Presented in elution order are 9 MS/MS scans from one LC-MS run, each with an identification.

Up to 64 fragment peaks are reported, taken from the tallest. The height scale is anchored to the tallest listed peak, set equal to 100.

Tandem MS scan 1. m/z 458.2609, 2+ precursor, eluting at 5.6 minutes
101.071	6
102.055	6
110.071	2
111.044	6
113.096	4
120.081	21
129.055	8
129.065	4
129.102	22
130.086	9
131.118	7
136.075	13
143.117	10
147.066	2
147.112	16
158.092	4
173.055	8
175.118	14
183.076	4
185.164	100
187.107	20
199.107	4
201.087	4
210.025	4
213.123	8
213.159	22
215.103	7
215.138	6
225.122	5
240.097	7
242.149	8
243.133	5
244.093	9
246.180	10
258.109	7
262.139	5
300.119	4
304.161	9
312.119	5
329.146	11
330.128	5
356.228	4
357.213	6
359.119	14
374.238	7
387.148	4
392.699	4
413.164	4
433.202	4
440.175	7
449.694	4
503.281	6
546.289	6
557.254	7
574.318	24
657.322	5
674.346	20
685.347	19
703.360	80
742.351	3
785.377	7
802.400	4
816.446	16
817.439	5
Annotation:
a2 185.164
y6 703.360
y5 574.318
y1-H2O 129.102
b2 213.159
y6-H2O 685.347
y1 147.112
y7 816.446
int AEQ 329.146
y2 246.180
y1-NH3 130.086
y3 374.238
int EQ 258.109
int EQ-H2O 240.097
imm E 102.055
y3-NH3 357.213
y4 503.281
int IE-CO 215.138
imm Q 101.071
int EAE 330.128
int IE-H2O 225.122
int EAE-H2O 312.119
int IE 243.133
y3-H2O 356.228
int EA 201.087
int EA-H2O 183.076
Proposed sequence: VIEAEQVK (confidence 99%)

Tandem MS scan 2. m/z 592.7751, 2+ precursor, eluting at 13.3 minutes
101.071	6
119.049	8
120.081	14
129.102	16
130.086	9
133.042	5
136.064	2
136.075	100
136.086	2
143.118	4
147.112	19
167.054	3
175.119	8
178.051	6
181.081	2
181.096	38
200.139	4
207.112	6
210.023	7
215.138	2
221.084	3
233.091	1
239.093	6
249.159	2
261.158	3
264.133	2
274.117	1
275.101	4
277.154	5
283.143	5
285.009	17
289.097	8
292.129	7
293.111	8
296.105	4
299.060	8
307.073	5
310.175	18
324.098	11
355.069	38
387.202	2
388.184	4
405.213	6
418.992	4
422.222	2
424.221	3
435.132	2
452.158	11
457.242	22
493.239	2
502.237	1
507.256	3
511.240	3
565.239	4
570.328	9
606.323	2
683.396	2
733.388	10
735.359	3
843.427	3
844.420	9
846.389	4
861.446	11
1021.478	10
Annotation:
imm Y 136.075
y3 457.242
y1 147.112
y2 310.175
y1-H2O 129.102
imm F 120.081
b3 452.158
b2 324.098
y6 861.446
y5 733.388
y7 1021.478
y1-NH3 130.086
y6-NH3 844.420
y4 570.328
int C[Carbamidomethyl]Q 289.097
int QY 292.129
imm Q 101.071
int QYI 405.213
y4-NH3^2 277.154
imm C(cam) 133.042
a2 296.105
int C[Carbamidomethyl]QYI 565.239
y7^2 511.240
int YIF 424.221
int IF 261.158
b3-NH3 435.132
int QY-CO 264.133
Proposed sequence: YC[Carbamidomethyl]QYIFYK (confidence 99%)

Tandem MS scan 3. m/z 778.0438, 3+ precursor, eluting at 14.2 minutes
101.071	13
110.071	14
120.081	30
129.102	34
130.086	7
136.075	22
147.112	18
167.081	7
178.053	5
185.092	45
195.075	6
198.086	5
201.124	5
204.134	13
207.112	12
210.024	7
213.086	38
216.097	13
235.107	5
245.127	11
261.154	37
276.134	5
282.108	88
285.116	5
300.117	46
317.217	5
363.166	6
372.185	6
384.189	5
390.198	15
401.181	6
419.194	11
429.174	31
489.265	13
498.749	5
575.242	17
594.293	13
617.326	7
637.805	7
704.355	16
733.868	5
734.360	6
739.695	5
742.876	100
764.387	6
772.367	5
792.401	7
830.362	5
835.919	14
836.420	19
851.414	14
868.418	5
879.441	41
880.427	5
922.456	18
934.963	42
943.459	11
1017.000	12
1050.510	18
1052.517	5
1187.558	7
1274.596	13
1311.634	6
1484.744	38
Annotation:
y13^2 742.876
b3-H2O 282.108
b3 300.117
a2 185.092
y17-NH3^2 934.963
y16^2 879.441
b2 213.086
y13 1484.744
y2 261.154
y1-H2O 129.102
b4-H2O 429.174
imm F 120.081
y15^2 isotope 836.420
y8 922.456
y1 147.112
y9 1050.510
b5 575.242
y3 390.198
y15^2 835.919
y7 851.414
imm H 110.071
y4 489.265
int QS 216.097
y10^2 594.293
y11 1274.596
imm Q 101.071
y18^2 1017.000
int SF-CO 207.112
y17^2 943.459
y14^2 792.401
y11^2 637.805
y1-NH3 130.086
y10 1187.558
y5 617.326
b2-H2O 195.075
y6 764.387
y13-NH3^2 734.360
y3-H2O 372.185
int SFQ 363.166
b8-H2O 830.362
y20^3 739.695
int SF 235.107
int LS 201.124
int FQ 276.134
int QS-H2O 198.086
y13-H2O^2 733.868
parent-NH3^3 772.367
Proposed sequence: DPSFQSSVPLSHQASFQVENK (confidence 99%)

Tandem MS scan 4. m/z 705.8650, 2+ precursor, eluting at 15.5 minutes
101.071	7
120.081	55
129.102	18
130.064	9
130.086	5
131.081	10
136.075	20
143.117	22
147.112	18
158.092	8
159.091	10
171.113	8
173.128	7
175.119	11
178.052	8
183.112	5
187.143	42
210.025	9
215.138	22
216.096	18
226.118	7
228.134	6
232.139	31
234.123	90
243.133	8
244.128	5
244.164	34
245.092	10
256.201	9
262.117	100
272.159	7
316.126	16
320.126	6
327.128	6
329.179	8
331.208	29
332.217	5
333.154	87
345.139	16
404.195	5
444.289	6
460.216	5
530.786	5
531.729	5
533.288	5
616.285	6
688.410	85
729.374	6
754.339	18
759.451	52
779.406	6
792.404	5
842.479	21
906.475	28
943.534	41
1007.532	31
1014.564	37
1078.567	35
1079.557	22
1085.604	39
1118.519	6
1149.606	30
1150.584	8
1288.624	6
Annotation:
b2 262.117
a2 234.123
b3 333.154
y6 688.410
imm F 120.081
y7 759.451
y9-CH4SO 943.534
y11-CH4SO 1085.604
y10-CH4SO 1014.564
y10 1078.567
y2 232.139
y9 1007.532
y11 1149.606
y3 331.208
y8 906.475
y8-CH4SO 842.479
b3-NH3 316.126
y1 175.119
b2-NH3 245.092
y1-NH3 158.092
int AAT-H2O 226.118
y4 444.289
int ATM[Oxidation] 320.126
y10-H2O^2 530.786
int AAT 244.128
b4 404.195
Proposed sequence: NFAATM[Oxidation]APFIVGR (confidence 98%)

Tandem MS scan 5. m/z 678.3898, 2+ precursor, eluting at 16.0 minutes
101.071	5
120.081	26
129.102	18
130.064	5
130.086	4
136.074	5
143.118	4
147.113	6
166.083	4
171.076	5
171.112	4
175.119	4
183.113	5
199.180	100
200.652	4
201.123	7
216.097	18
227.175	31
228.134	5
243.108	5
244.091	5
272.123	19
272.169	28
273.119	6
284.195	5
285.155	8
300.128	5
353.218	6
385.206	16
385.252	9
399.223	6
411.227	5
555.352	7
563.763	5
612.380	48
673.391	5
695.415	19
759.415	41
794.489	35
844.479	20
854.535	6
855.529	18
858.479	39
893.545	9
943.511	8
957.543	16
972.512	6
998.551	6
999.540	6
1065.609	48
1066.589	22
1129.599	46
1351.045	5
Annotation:
a2 199.180
y6 612.380
y11 1129.599
y7 759.415
y8 858.479
y8-CH4SO 794.489
b2 227.175
y2 272.169
b11-H2O 1066.589
y7-CH4SO 695.415
int GDV 272.123
y9 957.543
int IGDV 385.206
y3 385.252
y5 555.352
b4 399.223
b3 284.195
int GAV 228.134
y1 175.119
int IG-CO 143.118
int IG 171.112
Proposed sequence: LIGDVVM[Oxidation]GAVLPR (confidence 99%)

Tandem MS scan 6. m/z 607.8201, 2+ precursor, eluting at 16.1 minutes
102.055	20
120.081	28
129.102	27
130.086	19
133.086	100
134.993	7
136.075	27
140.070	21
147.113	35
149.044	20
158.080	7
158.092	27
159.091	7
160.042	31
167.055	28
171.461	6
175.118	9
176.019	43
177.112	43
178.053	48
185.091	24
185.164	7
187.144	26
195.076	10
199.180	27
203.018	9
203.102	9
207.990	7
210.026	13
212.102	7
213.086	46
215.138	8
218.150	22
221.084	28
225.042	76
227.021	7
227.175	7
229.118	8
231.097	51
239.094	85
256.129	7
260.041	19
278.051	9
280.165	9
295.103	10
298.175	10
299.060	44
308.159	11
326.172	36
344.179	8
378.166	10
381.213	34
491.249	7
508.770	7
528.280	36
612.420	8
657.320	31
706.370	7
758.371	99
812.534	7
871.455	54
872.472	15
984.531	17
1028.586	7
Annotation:
y6 758.371
y7 871.455
b2 231.097
b2-H2O 213.086
b3-H2O 326.172
y4 528.280
y1 147.113
y3 381.213
y5 657.320
imm F 120.081
imm Y 136.075
y1-H2O 129.102
y2 218.150
a1 102.055
y1-NH3 130.086
y8 984.531
int TEF 378.166
a2 203.102
b3 344.179
int LTEF 491.249
Proposed sequence: ETILTEFYAK (confidence 99%)

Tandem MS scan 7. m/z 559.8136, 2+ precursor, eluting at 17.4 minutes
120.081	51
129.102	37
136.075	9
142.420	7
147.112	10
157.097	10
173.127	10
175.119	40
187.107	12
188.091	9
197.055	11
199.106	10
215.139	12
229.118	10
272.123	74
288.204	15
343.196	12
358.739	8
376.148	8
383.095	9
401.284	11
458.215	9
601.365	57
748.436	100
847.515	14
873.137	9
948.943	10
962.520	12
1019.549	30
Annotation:
y6 748.436
b3 272.123
y5 601.365
imm F 120.081
y1 175.119
a2 129.102
y9 1019.549
y2 288.204
y7 847.515
y8 962.520
y3 401.284
b2 157.097
Proposed sequence: VGDVFAEIIR (confidence 99%)

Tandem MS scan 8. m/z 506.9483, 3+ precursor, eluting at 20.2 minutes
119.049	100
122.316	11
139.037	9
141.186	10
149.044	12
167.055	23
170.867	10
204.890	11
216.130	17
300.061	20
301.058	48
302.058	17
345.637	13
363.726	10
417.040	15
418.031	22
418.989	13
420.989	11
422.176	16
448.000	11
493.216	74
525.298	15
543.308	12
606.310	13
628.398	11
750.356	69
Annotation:
y4 493.216
y7 750.356
y3 422.176
b5-H2O 525.298
y5 606.310
b5 543.308
Proposed sequence: QLISTILGSIAC[Carbamidomethyl]SR (confidence 90%)

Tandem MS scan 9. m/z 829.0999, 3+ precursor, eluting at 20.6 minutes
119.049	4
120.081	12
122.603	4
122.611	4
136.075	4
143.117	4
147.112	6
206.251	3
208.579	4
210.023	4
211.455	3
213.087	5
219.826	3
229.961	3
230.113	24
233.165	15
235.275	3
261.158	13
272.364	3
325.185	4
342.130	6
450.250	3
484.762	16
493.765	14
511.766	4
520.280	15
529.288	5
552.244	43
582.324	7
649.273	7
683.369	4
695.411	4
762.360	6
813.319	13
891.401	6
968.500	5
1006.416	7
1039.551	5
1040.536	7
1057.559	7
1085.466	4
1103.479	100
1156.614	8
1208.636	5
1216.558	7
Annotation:
y10 1103.479
y10^2 552.244
a2 233.165
b2 261.158
imm F 120.081
b11 1156.614
y6 649.273
int PINSAV 582.324
b10-NH3 1040.536
y9 1006.416
b10 1057.559
y11 1216.558
int PDE 342.130
y8 891.401
y7 762.360
y1 147.112
b10-H2O 1039.551
int PD 213.087
y10-H2O 1085.466
int PIN 325.185
Proposed sequence: FIVNTPINSAVIIPDEINEDGSK (confidence 90%)

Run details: Species listed for the study: Dictyostelium discoideum and Salmonella enterica subsp. enterica serovar Typhimurium str. 14028S. Vacuole-enriched fractions run on NuPAGE 4-12% gel, each lane cut into 10 slices, reduced, alkylated, in-gel trypsin digestion, C18 desalting; nano-LC (EASY-nLC 1000, 15 cm C18, 30 min gradient) on Q Exactive Plus, DDA top-10 HCD. Conditions of this sample: fraction: gel slice 1. Protease: trypsin. The spectra were recorded with HCD fragmentation.